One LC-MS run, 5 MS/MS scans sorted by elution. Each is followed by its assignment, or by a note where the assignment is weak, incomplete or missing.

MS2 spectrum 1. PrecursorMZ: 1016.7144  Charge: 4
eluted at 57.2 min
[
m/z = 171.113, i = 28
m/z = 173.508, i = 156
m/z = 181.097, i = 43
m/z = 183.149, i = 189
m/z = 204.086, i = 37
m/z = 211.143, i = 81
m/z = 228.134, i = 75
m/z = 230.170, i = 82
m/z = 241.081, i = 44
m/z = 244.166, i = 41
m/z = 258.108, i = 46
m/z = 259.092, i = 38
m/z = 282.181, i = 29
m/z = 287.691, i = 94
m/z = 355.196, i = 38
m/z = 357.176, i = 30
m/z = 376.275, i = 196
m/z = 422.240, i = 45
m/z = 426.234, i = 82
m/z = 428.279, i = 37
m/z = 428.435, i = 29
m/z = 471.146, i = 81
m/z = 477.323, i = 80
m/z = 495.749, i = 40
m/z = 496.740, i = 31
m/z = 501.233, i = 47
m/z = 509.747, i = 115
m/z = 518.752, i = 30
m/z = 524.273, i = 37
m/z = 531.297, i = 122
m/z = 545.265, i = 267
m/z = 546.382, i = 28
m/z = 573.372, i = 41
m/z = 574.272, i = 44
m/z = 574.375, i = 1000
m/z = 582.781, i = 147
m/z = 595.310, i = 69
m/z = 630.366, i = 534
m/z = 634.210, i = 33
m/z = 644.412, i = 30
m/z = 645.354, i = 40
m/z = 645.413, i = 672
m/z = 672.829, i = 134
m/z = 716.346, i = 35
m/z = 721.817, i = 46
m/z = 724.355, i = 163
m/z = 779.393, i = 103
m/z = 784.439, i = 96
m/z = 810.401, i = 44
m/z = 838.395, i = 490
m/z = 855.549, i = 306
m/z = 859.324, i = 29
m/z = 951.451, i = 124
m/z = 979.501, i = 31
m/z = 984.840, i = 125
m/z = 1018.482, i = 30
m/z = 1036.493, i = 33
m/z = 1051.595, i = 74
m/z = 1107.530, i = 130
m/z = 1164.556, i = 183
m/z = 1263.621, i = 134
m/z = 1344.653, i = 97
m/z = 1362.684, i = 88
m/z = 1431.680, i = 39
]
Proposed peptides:
1. [TMT6plex]-YMAENPTAGVVQEEEEDNLEYDS[Phospho]DGNPIAPTK[TMT6plex] | 0.50
2. [TMT6plex]-YMAENPTAGVVQEEEEDNLEY[Phospho]DSDGNPIAPTK[TMT6plex] | 0.40
Positional isomers that this scan does not fully resolve.
Marked peaks (first sequence):
[
m/z = 171.113, i = 28, ann = ?
m/z = 173.508, i = 156, ann = ?
m/z = 181.097, i = 43, ann = ?
m/z = 183.149, i = 189, ann = internal PI-CO
m/z = 204.086, i = 37, ann = ?
m/z = 211.143, i = 81, ann = internal PI
m/z = 228.134, i = 75, ann = internal VQ
m/z = 230.170, i = 82, ann = whole tag
m/z = 241.081, i = 44, ann = internal EE-H2O
m/z = 244.166, i = 41, ann = ?
m/z = 258.108, i = 46, ann = internal QE
m/z = 259.092, i = 38, ann = internal EE
m/z = 282.181, i = 29, ann = internal PIA
m/z = 287.691, i = 94, ann = y3++
m/z = 355.196, i = 38, ann = ?
m/z = 357.176, i = 30, ann = internal VQE
m/z = 376.275, i = 196, ann = y1+
m/z = 422.240, i = 45, ann = ?
m/z = 426.234, i = 82, ann = internal PTAGV
m/z = 428.279, i = 37, ann = y6++
m/z = 428.435, i = 29, ann = ?
m/z = 471.146, i = 81, ann = ?
m/z = 477.323, i = 80, ann = y2+
m/z = 495.749, i = 40, ann = ?
m/z = 496.740, i = 31, ann = ?
m/z = 501.233, i = 47, ann = ?
m/z = 509.747, i = 115, ann = ?
m/z = 518.752, i = 30, ann = ?
m/z = 524.273, i = 37, ann = b2+
m/z = 531.297, i = 122, ann = ?
m/z = 545.265, i = 267, ann = ?
m/z = 546.382, i = 28, ann = ?
m/z = 573.372, i = 41, ann = ?
m/z = 574.272, i = 44, ann = ?
m/z = 574.375, i = 1000, ann = y3+
m/z = 582.781, i = 147, ann = ?
m/z = 595.310, i = 69, ann = b3+
m/z = 630.366, i = 534, ann = ?
m/z = 634.210, i = 33, ann = ?
m/z = 644.412, i = 30, ann = ?
m/z = 645.354, i = 40, ann = ?
m/z = 645.413, i = 672, ann = y4+
m/z = 672.829, i = 134, ann = ?
m/z = 716.346, i = 35, ann = ?
m/z = 721.817, i = 46, ann = ?
m/z = 724.355, i = 163, ann = b4+
m/z = 779.393, i = 103, ann = ?
m/z = 784.439, i = 96, ann = ?
m/z = 810.401, i = 44, ann = a5+
m/z = 838.395, i = 490, ann = b5+
m/z = 855.549, i = 306, ann = y6+
m/z = 859.324, i = 29, ann = ?
m/z = 951.451, i = 124, ann = ?
m/z = 979.501, i = 31, ann = ?
m/z = 984.840, i = 125, ann = ?
m/z = 1018.482, i = 30, ann = b7-H2O+
m/z = 1036.493, i = 33, ann = b7+
m/z = 1051.595, i = 74, ann = ?
m/z = 1107.530, i = 130, ann = b8+
m/z = 1164.556, i = 183, ann = b9+
m/z = 1263.621, i = 134, ann = b10+
m/z = 1344.653, i = 97, ann = ?
m/z = 1362.684, i = 88, ann = b11+
m/z = 1431.680, i = 39, ann = ?
]

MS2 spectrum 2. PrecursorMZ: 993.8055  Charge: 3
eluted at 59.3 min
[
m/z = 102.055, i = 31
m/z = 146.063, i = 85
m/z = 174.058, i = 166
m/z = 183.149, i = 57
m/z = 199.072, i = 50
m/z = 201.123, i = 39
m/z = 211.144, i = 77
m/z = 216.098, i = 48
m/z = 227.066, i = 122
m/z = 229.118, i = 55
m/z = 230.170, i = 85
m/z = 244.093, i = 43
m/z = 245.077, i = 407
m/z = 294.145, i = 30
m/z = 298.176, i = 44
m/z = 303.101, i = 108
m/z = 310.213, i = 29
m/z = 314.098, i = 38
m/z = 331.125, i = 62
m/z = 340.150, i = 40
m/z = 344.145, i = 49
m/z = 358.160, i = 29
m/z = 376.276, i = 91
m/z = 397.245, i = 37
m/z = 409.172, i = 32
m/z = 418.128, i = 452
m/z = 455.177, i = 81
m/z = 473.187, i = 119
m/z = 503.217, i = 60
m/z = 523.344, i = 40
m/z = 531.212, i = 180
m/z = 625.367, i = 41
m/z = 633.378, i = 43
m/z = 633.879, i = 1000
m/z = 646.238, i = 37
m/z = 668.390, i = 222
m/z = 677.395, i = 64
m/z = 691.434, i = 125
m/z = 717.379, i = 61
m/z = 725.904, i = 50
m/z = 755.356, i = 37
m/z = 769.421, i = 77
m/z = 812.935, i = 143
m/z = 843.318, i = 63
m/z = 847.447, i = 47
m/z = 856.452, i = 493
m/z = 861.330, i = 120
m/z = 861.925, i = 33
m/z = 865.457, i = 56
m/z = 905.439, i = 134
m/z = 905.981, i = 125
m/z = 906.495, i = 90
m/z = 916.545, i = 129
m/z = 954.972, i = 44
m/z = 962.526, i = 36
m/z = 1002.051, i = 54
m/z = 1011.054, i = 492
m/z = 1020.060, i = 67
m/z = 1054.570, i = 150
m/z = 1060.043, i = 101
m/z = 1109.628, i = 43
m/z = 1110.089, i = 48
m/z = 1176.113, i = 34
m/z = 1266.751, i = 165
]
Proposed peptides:
1. [Acetyl]-MEDLDQSPLVSSSDS[Phospho]PPRPQPAFK[TMT6plex] | 0.99
Bonds covered: 15 of 23
Marked peaks:
[
m/z = 102.055, i = 31, ann = immonium E
m/z = 146.063, i = 85, ann = a1+
m/z = 174.058, i = 166, ann = b1+
m/z = 183.149, i = 57, ann = internal PL-CO
m/z = 199.072, i = 50, ann = ?
m/z = 201.123, i = 39, ann = internal DL-CO
m/z = 211.144, i = 77, ann = internal PL
m/z = 216.098, i = 48, ann = internal QS
m/z = 227.066, i = 122, ann = internal ED-H2O
m/z = 229.118, i = 55, ann = internal DL
m/z = 230.170, i = 85, ann = whole tag
m/z = 244.093, i = 43, ann = internal DQ
m/z = 245.077, i = 407, ann = internal ED
m/z = 294.145, i = 30, ann = ?
m/z = 298.176, i = 44, ann = internal SPL
m/z = 303.101, i = 108, ann = b2+
m/z = 310.213, i = 29, ann = internal PLV
m/z = 314.098, i = 38, ann = ?
m/z = 331.125, i = 62, ann = internal DQS
m/z = 340.150, i = 40, ann = internal EDL-H2O
m/z = 344.145, i = 49, ann = internal DLD
m/z = 358.160, i = 29, ann = internal EDL
m/z = 376.276, i = 91, ann = y1+
m/z = 397.245, i = 37, ann = internal SPLV
m/z = 409.172, i = 32, ann = ?
m/z = 418.128, i = 452, ann = b3+
m/z = 455.177, i = 81, ann = ?
m/z = 473.187, i = 119, ann = internal EDLD
m/z = 503.217, i = 60, ann = a4+
m/z = 523.344, i = 40, ann = y2+
m/z = 531.212, i = 180, ann = b4+
m/z = 625.367, i = 41, ann = y9-NH3++
m/z = 633.378, i = 43, ann = ?
m/z = 633.879, i = 1000, ann = y9++
m/z = 646.238, i = 37, ann = b5+
m/z = 668.390, i = 222, ann = y10-H3PO4++
m/z = 677.395, i = 64, ann = ?
m/z = 691.434, i = 125, ann = y4+
m/z = 717.379, i = 61, ann = y10++
m/z = 725.904, i = 50, ann = y11-H3PO4++
m/z = 755.356, i = 37, ann = ?
m/z = 769.421, i = 77, ann = y12-H3PO4++
m/z = 812.935, i = 143, ann = y13-H3PO4++
m/z = 843.318, i = 63, ann = b7-H2O+
m/z = 847.447, i = 47, ann = ?
m/z = 856.452, i = 493, ann = y14-H3PO4++
m/z = 861.330, i = 120, ann = b7+
m/z = 861.925, i = 33, ann = y13++
m/z = 865.457, i = 56, ann = ?
m/z = 905.439, i = 134, ann = y14++
m/z = 905.981, i = 125, ann = y15-H3PO4++
m/z = 906.495, i = 90, ann = ?
m/z = 916.545, i = 129, ann = y6+
m/z = 954.972, i = 44, ann = y15++
m/z = 962.526, i = 36, ann = y16-H3PO4++
m/z = 1002.051, i = 54, ann = ?
m/z = 1011.054, i = 492, ann = y17-H3PO4++
m/z = 1020.060, i = 67, ann = ?
m/z = 1054.570, i = 150, ann = y18-H3PO4++
m/z = 1060.043, i = 101, ann = y17++
m/z = 1109.628, i = 43, ann = ?
m/z = 1110.089, i = 48, ann = ?
m/z = 1176.113, i = 34, ann = y20-H3PO4++
m/z = 1266.751, i = 165, ann = y9+
]

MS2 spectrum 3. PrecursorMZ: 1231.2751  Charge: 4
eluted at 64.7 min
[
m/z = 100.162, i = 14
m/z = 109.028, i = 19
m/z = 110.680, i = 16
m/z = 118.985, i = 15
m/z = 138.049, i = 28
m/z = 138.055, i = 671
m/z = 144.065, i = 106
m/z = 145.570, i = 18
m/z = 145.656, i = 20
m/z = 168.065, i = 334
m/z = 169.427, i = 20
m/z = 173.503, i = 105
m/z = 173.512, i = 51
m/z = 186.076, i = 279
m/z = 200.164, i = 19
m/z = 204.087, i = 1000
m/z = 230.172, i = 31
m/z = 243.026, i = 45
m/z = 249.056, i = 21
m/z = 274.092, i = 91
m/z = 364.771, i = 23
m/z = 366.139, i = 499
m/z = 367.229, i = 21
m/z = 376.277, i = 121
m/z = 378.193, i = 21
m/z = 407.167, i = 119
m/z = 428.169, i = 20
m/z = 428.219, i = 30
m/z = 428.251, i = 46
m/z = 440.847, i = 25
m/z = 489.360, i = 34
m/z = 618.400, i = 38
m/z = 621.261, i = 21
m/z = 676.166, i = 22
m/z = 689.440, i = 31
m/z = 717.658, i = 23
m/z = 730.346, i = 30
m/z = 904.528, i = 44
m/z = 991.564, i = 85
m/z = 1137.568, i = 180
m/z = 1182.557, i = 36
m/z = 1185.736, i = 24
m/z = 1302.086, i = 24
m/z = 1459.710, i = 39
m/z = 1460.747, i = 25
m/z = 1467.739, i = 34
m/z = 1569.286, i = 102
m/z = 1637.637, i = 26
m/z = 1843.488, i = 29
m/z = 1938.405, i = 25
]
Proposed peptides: none found

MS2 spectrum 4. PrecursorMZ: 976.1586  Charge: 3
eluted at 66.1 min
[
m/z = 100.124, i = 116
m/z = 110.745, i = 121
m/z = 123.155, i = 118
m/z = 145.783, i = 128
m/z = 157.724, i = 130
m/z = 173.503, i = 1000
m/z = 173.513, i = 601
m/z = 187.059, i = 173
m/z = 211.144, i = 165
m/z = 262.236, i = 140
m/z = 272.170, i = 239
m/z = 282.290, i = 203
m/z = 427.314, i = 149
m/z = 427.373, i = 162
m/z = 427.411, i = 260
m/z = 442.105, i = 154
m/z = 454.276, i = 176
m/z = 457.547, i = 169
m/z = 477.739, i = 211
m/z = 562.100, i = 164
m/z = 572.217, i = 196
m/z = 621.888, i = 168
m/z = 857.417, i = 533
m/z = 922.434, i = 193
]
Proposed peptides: unknown

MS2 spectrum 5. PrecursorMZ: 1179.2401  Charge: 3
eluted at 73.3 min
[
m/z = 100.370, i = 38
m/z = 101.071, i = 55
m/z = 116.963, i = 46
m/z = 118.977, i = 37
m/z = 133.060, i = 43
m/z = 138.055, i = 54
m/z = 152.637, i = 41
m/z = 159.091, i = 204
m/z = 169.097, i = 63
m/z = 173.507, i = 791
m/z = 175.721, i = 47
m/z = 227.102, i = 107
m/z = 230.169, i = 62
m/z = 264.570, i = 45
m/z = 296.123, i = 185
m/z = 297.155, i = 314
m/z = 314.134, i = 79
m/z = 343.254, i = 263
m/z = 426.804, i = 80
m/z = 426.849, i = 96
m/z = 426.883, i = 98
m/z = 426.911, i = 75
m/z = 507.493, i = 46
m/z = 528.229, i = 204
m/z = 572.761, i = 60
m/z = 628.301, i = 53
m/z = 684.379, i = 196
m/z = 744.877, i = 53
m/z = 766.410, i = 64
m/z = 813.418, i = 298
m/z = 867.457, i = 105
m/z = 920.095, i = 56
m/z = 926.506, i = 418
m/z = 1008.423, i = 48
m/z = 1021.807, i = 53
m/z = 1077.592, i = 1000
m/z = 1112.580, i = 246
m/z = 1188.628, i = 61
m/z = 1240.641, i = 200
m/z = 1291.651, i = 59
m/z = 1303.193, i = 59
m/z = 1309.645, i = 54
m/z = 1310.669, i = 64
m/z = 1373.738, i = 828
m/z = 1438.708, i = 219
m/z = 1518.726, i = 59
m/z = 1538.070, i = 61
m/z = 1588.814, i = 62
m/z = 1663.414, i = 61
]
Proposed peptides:
1. [TMT6plex]-IPEDEIWQS[Phospho]EPESVDVPAQPITTTFLER | 0.65
2. [TMT6plex]-IPEDEIWQSEPES[Phospho]VDVPAQPITTTFLER | 0.25
Positional isomers that this scan does not fully resolve.
Marked peaks (first sequence):
[
m/z = 100.370, i = 38, ann = ?
m/z = 101.071, i = 55, ann = immonium Q
m/z = 116.963, i = 46, ann = ?
m/z = 118.977, i = 37, ann = ?
m/z = 133.060, i = 43, ann = ?
m/z = 138.055, i = 54, ann = ?
m/z = 152.637, i = 41, ann = ?
m/z = 159.091, i = 204, ann = immonium W
m/z = 169.097, i = 63, ann = internal PA
m/z = 173.507, i = 791, ann = ?
m/z = 175.721, i = 47, ann = ?
m/z = 227.102, i = 107, ann = internal PE
m/z = 230.169, i = 62, ann = whole tag
m/z = 264.570, i = 45, ann = ?
m/z = 296.123, i = 185, ann = internal PES-H2O
m/z = 297.155, i = 314, ann = internal PAQ
m/z = 314.134, i = 79, ann = internal PES
m/z = 343.254, i = 263, ann = b1+
m/z = 426.804, i = 80, ann = ?
m/z = 426.849, i = 96, ann = ?
m/z = 426.883, i = 98, ann = ?
m/z = 426.911, i = 75, ann = ?
m/z = 507.493, i = 46, ann = ?
m/z = 528.229, i = 204, ann = internal PESVD
m/z = 572.761, i = 60, ann = ?
m/z = 628.301, i = 53, ann = ?
m/z = 684.379, i = 196, ann = b4+
m/z = 744.877, i = 53, ann = ?
m/z = 766.410, i = 64, ann = y6+
m/z = 813.418, i = 298, ann = b5+
m/z = 867.457, i = 105, ann = y7+
m/z = 920.095, i = 56, ann = ?
m/z = 926.506, i = 418, ann = b6+
m/z = 1008.423, i = 48, ann = ?
m/z = 1021.807, i = 53, ann = ?
m/z = 1077.592, i = 1000, ann = y9+
m/z = 1112.580, i = 246, ann = b7+
m/z = 1188.628, i = 61, ann = y10-NH3+
m/z = 1240.641, i = 200, ann = b8+
m/z = 1291.651, i = 59, ann = ?
m/z = 1303.193, i = 59, ann = ?
m/z = 1309.645, i = 54, ann = ?
m/z = 1310.669, i = 64, ann = ?
m/z = 1373.738, i = 828, ann = y12+
m/z = 1438.708, i = 219, ann = b10-H3PO4+
m/z = 1518.726, i = 59, ann = ?
m/z = 1538.070, i = 61, ann = ?
m/z = 1588.814, i = 62, ann = ?
m/z = 1663.414, i = 61, ann = ?
]

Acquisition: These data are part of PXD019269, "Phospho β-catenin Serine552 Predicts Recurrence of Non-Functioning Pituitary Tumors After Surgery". Origin (species): Homo sapiens. Recorded for this sample: material: pituitary tumour tissue; clinical group: non-functioning pituitary tumour; extract: TiO2 phosphopeptide enrichment; tmt channels: non-invasive/non-recurrent (126), invasive (127, 129), recurrent (130); fraction: bRPLC fraction 8. Digestion protease: trypsin. The mass spectrometer used was LTQ Orbitrap, with HCD as the fragmentation method.